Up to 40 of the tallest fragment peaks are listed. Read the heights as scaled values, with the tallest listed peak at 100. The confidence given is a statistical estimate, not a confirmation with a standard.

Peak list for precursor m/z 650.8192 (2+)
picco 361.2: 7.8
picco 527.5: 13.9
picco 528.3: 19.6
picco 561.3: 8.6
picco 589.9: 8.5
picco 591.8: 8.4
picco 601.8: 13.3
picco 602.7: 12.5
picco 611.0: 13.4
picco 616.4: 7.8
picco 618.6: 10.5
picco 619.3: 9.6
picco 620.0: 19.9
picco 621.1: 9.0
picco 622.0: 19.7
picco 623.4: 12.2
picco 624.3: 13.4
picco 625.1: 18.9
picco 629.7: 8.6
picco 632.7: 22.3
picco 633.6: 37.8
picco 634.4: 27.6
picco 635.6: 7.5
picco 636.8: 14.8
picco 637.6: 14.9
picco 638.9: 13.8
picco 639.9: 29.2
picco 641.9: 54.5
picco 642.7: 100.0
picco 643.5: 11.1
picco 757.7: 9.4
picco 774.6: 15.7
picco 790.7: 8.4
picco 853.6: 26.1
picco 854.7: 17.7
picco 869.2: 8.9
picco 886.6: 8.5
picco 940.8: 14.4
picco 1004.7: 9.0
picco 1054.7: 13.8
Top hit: FVNSPNDGPPTR (prob. 0.90)
Mods: none; Molecular formula: C56H85N17O19; Matched intensity: 22%; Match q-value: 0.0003
Labelled peaks: {"y5": 527.5, "y8": 853.6, "y9": 940.8, "y10": 1054.7, "b7": 774.6, "prec-H2O(2+)": 641.9, "y8+i": 854.7}

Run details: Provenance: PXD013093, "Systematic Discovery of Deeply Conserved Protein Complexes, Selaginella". In terms of species, the sample is from Selaginella moellendorffii. Proteins were subjected to digestion with trypsin. The mass spectrometer was Orbitrap Fusion Lumos. MS2 resolution: low (0.5 m/z tolerance).